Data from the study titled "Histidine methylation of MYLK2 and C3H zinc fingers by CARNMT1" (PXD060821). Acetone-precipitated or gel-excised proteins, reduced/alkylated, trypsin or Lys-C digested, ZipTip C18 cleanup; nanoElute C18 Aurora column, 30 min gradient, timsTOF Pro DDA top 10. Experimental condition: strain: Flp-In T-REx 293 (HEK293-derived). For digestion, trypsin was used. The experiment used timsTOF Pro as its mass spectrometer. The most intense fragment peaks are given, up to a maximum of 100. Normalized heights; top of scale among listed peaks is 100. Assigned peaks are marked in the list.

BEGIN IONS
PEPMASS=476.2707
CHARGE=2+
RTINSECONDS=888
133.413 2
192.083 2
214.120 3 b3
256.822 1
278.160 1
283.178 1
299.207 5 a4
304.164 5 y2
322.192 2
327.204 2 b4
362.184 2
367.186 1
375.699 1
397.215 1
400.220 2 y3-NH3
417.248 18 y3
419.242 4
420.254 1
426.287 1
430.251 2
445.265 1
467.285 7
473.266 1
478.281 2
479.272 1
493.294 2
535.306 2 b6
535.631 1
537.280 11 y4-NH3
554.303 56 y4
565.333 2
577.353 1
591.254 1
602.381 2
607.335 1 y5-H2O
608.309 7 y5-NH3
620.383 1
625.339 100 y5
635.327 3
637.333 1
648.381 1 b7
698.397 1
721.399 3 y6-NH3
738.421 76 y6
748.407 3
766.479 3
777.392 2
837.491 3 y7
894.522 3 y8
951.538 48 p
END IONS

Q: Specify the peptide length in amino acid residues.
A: A total of 9 residues.

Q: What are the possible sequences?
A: GGVLAHLER - almost certain, 99%

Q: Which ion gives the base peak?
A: The peak at m/z 625.339 belongs to y5, i.e. the last 5 residues (AHLER), charge 1+.

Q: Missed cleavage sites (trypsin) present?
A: Zero.